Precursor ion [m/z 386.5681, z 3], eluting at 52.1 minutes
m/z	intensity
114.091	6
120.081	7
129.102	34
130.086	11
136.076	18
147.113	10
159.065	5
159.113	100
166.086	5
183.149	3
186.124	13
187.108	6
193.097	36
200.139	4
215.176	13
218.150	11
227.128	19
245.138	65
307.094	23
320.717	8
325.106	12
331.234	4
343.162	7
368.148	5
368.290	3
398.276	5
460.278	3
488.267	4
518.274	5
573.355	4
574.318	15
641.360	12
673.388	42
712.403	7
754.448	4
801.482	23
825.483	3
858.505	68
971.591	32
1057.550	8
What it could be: {"SVLGKVNEIAK": "99%"}
PTMs: none; Monoisotopic mass: 1156.6816 Da; Explained intensity: 59%; Cleavages seen: 9 of 10; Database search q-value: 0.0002; Observed mass: 1156.682 Da
Fragment matches: a2 159.113, y8 858.505, y6 673.388, y1-H2O 129.102, y9 971.591, y7 801.482, y5 574.318, internal GK 186.124, y2 218.150, y1-NH3 130.086, y1 147.113, internal VNE 343.162, b2 187.108, internal VLGK 398.276, y2-H2O 200.139, y3 331.234, y4 460.278

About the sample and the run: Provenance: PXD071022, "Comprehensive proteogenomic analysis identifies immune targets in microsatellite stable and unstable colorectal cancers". The analysed material came from Homo sapiens. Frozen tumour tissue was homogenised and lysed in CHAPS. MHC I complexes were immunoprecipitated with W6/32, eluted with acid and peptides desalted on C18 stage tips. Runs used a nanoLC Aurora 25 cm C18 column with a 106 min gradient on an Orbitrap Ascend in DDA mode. The sample: material: primary tumor tissue (colon); clinical group: colorectal adenocarcinoma; extract: HLA class I peptides (W6/32 immunoprecipitation). Measurement was carried out with no protease digestion. The measurements were made on Orbitrap Ascend.